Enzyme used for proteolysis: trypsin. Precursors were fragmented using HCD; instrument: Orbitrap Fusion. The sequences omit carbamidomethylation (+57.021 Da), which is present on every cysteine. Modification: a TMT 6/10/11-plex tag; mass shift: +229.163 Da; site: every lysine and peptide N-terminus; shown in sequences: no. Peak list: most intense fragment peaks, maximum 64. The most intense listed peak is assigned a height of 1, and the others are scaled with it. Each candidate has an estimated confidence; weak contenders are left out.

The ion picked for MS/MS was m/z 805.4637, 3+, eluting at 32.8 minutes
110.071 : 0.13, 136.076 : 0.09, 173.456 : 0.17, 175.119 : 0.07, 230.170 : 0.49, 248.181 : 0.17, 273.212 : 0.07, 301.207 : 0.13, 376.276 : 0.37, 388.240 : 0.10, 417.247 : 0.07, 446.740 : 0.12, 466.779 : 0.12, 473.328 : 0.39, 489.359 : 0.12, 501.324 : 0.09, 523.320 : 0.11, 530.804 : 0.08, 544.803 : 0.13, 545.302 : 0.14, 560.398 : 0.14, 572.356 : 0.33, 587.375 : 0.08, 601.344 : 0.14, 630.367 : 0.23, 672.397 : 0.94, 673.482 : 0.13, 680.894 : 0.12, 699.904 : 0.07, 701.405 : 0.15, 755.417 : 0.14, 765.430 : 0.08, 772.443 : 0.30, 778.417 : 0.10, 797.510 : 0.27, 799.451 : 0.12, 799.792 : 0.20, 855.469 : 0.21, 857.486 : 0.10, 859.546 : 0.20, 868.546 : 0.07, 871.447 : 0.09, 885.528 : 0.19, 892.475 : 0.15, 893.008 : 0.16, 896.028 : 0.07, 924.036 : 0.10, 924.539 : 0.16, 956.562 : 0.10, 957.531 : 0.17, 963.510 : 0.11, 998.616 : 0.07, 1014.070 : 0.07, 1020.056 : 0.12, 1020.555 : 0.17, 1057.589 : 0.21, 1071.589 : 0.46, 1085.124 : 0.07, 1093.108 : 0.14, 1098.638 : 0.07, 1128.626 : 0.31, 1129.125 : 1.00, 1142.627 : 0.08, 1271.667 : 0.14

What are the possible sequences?
#1 ASLEAAIADAEQRGELAIK, probability 99%

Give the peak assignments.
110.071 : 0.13 [unassigned], 136.076 : 0.09 [unassigned], 173.456 : 0.17 [unassigned], 175.119 : 0.07 [unassigned], 230.170 : 0.49 [whole tag], 248.181 : 0.17 [unassigned], 273.212 : 0.07 [a1], 301.207 : 0.13 [b1], 376.276 : 0.37 [y1], 388.240 : 0.10 [b2], 417.247 : 0.07 [unassigned], 446.740 : 0.12 [unassigned], 466.779 : 0.12 [unassigned], 473.328 : 0.39 [a3], 489.359 : 0.12 [y2], 501.324 : 0.09 [b3], 523.320 : 0.11 [unassigned], 530.804 : 0.08 [unassigned], 544.803 : 0.13 [unassigned], 545.302 : 0.14 [unassigned], 560.398 : 0.14 [y3], 572.356 : 0.33 [y8(2+)], 587.375 : 0.08 [unassigned], 601.344 : 0.14 [unassigned], 630.367 : 0.23 [b4], 672.397 : 0.94 [y10(2+)], 673.482 : 0.13 [y4], 680.894 : 0.12 [unassigned], 699.904 : 0.07 [unassigned], 701.405 : 0.15 [b5], 755.417 : 0.14 [unassigned], 765.430 : 0.08 [y12(2+)], 772.443 : 0.30 [b6], 778.417 : 0.10 [b13(2+)], 797.510 : 0.27 [unassigned], 799.451 : 0.12 [prec-H2O(3+)], 799.792 : 0.20 [prec-NH3(3+)], 855.469 : 0.21 [unassigned], 857.486 : 0.10 [y14(2+)], 859.546 : 0.20 [y6], 868.546 : 0.07 [unassigned], 871.447 : 0.09 [b15(2+)], 885.528 : 0.19 [b7], 892.475 : 0.15 [unassigned], 893.008 : 0.16 [y15(2+)], 896.028 : 0.07 [unassigned], 924.036 : 0.10 [unassigned], 924.539 : 0.16 [unassigned], 956.562 : 0.10 [b8], 957.531 : 0.17 [y16(2+)], 963.510 : 0.11 [b17(2+)], 998.616 : 0.07 [y7-NH3], 1014.070 : 0.07 [y17(2+)], 1020.056 : 0.12 [b18(2+)], 1020.555 : 0.17 [b18(2+) isotope], 1057.589 : 0.21 [y18(2+)], 1071.589 : 0.46 [b9], 1085.124 : 0.07 [unassigned], 1093.108 : 0.14 [unassigned], 1098.638 : 0.07 [unassigned], 1128.626 : 0.31 [unassigned], 1129.125 : 1.00 [unassigned], 1142.627 : 0.08 [b10], 1271.667 : 0.14 [b11]

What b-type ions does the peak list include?
b1, b2, b3, b4, b5, b6, b7, b8, b9, b10, b11, b13, b15, b17 and b18.

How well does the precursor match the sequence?
The calculated m/z is 805.4600, so the error is +4.6 ppm.

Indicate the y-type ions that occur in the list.
y1, y2, y3, y4, y6, y8, y10, y12, y14, y15, y16, y17 and y18.

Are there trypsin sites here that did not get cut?
1 left uncut: after R13.